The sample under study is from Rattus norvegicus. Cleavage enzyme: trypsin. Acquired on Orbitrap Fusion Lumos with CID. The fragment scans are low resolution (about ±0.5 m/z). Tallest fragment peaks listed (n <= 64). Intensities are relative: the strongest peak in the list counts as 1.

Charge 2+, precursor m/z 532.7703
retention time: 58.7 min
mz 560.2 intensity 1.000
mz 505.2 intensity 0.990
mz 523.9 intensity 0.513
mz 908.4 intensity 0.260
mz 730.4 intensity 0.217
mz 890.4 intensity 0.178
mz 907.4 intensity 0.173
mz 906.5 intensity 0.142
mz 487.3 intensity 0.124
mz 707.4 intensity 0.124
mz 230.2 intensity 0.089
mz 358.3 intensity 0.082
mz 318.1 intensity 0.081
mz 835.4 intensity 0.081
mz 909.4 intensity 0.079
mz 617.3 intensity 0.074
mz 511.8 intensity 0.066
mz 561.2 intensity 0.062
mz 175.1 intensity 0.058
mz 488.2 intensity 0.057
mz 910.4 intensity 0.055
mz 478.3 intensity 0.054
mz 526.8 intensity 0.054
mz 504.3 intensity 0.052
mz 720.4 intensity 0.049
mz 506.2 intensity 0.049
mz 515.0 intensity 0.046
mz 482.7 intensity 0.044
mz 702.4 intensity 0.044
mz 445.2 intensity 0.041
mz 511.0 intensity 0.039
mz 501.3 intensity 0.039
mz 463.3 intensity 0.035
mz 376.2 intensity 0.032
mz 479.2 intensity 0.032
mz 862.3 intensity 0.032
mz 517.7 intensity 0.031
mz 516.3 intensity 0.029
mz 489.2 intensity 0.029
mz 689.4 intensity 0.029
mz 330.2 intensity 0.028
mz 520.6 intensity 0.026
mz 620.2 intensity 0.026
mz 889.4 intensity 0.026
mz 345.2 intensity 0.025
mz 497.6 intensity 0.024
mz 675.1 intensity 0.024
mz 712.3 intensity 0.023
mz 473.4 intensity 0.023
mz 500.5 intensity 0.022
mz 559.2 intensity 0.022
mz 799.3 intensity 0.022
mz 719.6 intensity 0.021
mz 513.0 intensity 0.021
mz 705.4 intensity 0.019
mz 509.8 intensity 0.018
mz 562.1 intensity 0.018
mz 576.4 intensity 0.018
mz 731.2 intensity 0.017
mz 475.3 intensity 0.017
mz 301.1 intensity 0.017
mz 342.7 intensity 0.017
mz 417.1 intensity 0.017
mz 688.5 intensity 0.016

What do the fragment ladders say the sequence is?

Precursor: m/z 532.7703; charge: 2+; neutral mass: 1063.526 Da.

With water plus a proton (19.018) as the starting point, the y ladder from the C-terminus reads:
y1 175.1: +156.1 = R
y? 505.2: +330.1 = residues not identified by this step
y? 620.2: +115.0 = D
y? 707.4: +87.2 = S
Last y ion to MH+: 357.1 = Q with the terminal +229.16

The b series goes from the N-terminus, and its starting value is a proton (1.007):
b1 358.3: +357.3 = Q with the terminal +229.16
b2 445.2: +86.9 = S
b3 560.2: +115.0 = D
b4 617.3: +57.1 = G
b5 730.4: +113.1 = L/I
b6 890.4: +160.0 = C(+57.02)
Going from the last b ion to the whole peptide (MH+ minus water): 156.1 = R

For the matched peptide, [TMT6plex]-QSDGLC[Carbamidomethyl]R, the calculated mass is 1063.528 Da. Note that the steps do not separate L from I.

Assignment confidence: 0.99
Marked peaks:
* 175.1 = y(1)+
* 318.1 = y(2)-NH3+
* 330.2 = a(1)+
* 358.3 = b(1)+
* 445.2 = b(2)+
* 487.3 = y(4)-H2O+
* 505.2 = y(4)+
* 506.2 = y(4)+ M+1
* 523.9 = prec-H2O++
* 560.2 = b(3)+
* 561.2 = b(3)+ M+1
* 617.3 = b(4)+
* 620.2 = y(5)+
* 689.4 = y(6)-H2O+
* 702.4 = a(5)+
* 707.4 = y(6)+
* 712.3 = b(5)-H2O+
* 730.4 = b(5)+
* 890.4 = b(6)+